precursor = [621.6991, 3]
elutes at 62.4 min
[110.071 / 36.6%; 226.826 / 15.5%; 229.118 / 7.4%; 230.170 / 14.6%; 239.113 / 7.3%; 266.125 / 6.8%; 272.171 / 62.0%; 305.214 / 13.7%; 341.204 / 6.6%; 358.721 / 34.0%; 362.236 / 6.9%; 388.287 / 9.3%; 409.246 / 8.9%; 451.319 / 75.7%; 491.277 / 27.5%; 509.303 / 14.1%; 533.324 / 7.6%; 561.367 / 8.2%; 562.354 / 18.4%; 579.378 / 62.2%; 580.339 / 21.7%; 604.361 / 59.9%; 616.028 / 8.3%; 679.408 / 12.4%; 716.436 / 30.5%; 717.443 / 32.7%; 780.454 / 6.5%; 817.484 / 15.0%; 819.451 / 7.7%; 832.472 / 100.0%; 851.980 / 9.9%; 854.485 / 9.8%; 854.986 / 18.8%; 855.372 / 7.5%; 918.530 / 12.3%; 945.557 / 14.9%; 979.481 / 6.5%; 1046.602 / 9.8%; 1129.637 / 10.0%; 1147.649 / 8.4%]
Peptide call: [+304.2071]-GEILDITTHQK[+304.2071] - 99%
Modified residues: a TMTpro tag on the N-terminus and a TMTpro tag on K11; Chemical formula: C70[13C]14H141N17[15N]4O25; Explained intensity: 73%; From protein: TIGR03545 family protein (Bd2946, Q6MJ40); Location: 399-409; Precursor neutral mass: 1862.075 Da
Fragment annotation: 832.472 is b5, 451.319 is y1, 579.378 is y2, 604.361 is b3, 110.071 is imm(H), 358.721 is y3++, 717.443 is b4, 716.436 is y3, 491.277 is b2, 562.354 is y2-NH3, 817.484 is y4, 945.557 is b6, 305.214 is cleaved tag, 918.530 is y5, 1129.637 is b8-H2O, 1046.602 is b7, 409.246 is y4++, 1147.649 is b8, 616.028 is p-NH3+++, 561.367 is y2-H2O, 229.118 is int LD, 239.113 is int TH, 362.236 is b1, 266.125 is int HQ

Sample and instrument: The sample was obtained from Bdellovibrio bacteriovorus HD100. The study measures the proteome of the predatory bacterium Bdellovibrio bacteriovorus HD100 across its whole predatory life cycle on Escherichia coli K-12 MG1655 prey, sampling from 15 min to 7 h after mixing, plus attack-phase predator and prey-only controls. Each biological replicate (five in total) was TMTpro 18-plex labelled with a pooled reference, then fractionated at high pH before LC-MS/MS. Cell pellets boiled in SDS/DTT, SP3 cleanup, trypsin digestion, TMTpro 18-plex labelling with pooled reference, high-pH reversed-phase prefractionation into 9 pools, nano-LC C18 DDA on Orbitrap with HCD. Experimental condition: strain: HD100 and K-12 MG1655; material: cell pellet; genotype: wild type; medium: Ca/HEPES buffer. Proteolysis: trypsin. MS instrument: Orbitrap Fusion Lumos.